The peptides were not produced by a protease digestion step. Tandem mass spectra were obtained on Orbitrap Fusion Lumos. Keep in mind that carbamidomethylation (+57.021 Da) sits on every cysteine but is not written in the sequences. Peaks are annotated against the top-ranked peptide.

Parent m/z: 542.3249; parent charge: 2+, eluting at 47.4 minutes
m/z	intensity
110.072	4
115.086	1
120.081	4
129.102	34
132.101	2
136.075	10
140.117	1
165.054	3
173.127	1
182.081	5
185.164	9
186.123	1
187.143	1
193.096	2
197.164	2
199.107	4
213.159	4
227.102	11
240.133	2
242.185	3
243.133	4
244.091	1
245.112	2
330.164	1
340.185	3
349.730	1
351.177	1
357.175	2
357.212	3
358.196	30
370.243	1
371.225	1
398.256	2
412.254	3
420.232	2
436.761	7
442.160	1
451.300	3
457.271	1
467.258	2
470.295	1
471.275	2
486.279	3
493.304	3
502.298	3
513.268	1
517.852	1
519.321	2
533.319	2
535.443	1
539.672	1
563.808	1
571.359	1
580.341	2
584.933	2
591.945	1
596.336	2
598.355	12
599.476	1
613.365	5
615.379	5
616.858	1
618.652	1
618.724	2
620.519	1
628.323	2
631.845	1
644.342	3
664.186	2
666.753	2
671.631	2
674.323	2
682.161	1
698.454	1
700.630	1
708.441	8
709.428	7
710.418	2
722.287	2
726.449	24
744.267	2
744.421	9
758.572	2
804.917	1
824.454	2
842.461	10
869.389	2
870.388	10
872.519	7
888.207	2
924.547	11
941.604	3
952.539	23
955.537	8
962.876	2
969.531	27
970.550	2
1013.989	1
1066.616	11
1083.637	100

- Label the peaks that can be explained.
  y(1) at 132.101, y(3) at 358.196, y(4) at 471.275, y(7) at 842.461, y(8) at 955.537, b(2) at 242.185, b(3) at 357.212, b(5) at 613.365, b(6) at 726.449, b(7)^2 at 412.254, b(8) at 952.539, y(2)-H2O at 243.133, y(7)-H2O at 824.454, b(3)-NH3 at 340.185, b(4)-H2O at 467.258, b(5)-NH3 at 596.336, b(6)-H2O at 708.441, b(6)-NH3 at 709.428, a(6) at 698.454, a(8) at 924.547, precursor-H2O^2 at 533.319, precursor at 1083.637, int. LDQ at 357.175, int. QKL at 370.243

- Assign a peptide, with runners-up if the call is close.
  1. KLDQKLPEL (prob. 0.98)
Likely co-fragmented peptide: VLKEIVERV, 2+, precursor 542.84. Ions: b(2) at 213.159, b(4) at 470.295, y(4) at 502.298, y(5) at 615.379, y(6) at 744.421, y(7) at 872.519